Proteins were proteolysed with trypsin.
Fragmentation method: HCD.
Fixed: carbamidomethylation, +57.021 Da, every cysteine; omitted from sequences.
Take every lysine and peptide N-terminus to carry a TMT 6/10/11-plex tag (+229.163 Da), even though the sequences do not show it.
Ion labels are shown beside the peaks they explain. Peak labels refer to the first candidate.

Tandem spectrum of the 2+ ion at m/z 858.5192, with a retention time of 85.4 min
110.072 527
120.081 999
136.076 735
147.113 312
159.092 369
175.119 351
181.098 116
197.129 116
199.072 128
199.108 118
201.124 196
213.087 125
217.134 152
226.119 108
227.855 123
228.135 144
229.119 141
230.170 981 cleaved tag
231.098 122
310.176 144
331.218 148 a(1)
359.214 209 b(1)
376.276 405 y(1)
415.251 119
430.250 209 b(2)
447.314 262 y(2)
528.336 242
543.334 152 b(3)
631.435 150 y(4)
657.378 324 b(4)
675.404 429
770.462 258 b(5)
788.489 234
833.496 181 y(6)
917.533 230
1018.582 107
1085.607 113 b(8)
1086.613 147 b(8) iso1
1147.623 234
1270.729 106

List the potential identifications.
  EALNLISDAIAK - 0.99

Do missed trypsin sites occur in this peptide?
No site was missed.

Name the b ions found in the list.
b1, b2, b3, b4, b5 and b8.

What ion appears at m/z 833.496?
m/z 833.496 = y(6); the last 6 residues (SDAIAK), charge 1+.